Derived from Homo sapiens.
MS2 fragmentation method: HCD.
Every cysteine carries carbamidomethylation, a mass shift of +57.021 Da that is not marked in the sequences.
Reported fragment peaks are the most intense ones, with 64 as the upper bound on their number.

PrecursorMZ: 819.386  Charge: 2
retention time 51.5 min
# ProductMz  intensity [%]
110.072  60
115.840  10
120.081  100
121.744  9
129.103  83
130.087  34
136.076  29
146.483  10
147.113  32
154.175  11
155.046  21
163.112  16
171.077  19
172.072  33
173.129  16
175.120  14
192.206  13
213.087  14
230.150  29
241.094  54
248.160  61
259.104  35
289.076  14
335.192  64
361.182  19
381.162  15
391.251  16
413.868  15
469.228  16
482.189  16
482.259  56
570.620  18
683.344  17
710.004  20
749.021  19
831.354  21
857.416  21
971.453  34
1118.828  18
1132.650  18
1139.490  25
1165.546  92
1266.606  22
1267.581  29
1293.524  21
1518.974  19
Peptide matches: {"GNSLTGHNNNFFSTK": 0.99}
Mods: none | Explained intensity: 64% | From protein: Ficolin-1 (FCN1, O00602) | Organism: Homo sapiens
Fragment ions:
H immonium: 110.072
F immonium: 120.081
y1-H2O: 129.103
y1-NH3: 130.087
y1: 147.113
b2-NH3: 155.046
b2: 172.072
y2-H2O: 230.150
b3-H2O: 241.094
y2: 248.160
b3: 259.104
y3: 335.192
y4: 482.259
y7: 857.416
y8: 971.453
b11-NH3: 1139.490
y10: 1165.546
y11: 1266.606